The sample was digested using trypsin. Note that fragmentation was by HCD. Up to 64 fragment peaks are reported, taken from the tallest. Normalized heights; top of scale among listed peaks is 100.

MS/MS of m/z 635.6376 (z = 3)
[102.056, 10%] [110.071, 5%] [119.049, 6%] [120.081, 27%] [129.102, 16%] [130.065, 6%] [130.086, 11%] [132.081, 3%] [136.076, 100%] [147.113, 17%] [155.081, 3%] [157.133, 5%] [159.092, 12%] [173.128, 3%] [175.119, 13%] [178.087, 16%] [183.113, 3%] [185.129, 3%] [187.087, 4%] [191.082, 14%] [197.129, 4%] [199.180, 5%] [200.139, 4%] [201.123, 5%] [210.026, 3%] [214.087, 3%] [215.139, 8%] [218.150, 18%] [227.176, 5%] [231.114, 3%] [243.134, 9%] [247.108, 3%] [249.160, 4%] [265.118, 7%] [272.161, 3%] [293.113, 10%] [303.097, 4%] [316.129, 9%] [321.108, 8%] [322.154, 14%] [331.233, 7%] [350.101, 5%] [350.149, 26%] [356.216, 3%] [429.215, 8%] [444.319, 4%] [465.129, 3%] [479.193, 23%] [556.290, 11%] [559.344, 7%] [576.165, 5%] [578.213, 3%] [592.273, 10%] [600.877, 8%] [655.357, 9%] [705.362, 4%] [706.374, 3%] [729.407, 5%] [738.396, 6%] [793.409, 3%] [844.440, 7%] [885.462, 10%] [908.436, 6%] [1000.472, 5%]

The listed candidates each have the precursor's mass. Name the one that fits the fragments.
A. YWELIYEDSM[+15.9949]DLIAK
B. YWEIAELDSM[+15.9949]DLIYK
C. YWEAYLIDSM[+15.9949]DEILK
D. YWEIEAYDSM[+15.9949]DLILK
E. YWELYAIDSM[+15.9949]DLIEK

Answer A: YWELIYEDSM[+15.9949]DLIAK. Compare the matched b and y ions: 12 for A, 5 for B, 3 for C, 4 for D and 4 for E.

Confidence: 99%
Fragment ions: 102.056 = E immonium; 129.102 = y1-H2O; 130.086 = y1-NH3; 136.076 = Y immonium; 147.113 = y1; 157.133 = int IA-CO; 159.092 = W immonium; 185.129 = int IA; 199.180 = int LI-CO; 200.139 = y2-H2O; 201.123 = y2-NH3; 215.139 = int EL-CO; 218.150 = y2; 227.176 = int LI; 243.134 = int EL; 265.118 = int YE-CO; 293.113 = int YE; 316.129 = int WE; 322.154 = a2; 331.233 = y3; 350.101 = int DSM[+15.9949]; 350.149 = b2; 356.216 = int ELI; 429.215 = int WEL; 444.319 = y4; 465.129 = int DSM[+15.9949]D; 479.193 = b3; 559.344 = y5; 592.273 = b4; 705.362 = b5; 706.374 = y6; 793.409 = y7; 844.440 = y8-CH4SO; 908.436 = y8